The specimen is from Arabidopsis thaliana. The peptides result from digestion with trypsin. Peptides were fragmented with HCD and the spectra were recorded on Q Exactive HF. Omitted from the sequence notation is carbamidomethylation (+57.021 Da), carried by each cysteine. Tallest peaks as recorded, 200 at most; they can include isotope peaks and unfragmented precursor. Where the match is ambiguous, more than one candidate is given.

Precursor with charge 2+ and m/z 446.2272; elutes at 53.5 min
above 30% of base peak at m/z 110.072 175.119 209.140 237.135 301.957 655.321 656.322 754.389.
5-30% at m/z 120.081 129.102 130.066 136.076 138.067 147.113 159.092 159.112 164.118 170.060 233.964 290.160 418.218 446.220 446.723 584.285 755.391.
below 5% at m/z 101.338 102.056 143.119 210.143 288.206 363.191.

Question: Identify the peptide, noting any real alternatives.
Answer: HVAFFDR 98%

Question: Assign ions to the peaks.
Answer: 110.072: imm H, 120.081: imm F, 175.119: y1+, 209.140: a2+, 210.143: a2+ iso1, 237.135: b2+, 290.160: b3-H2O+, 584.285: y4+, 655.321: y5+, 656.322: y5+ iso1, 754.389: y6+, 755.391: y6+ iso1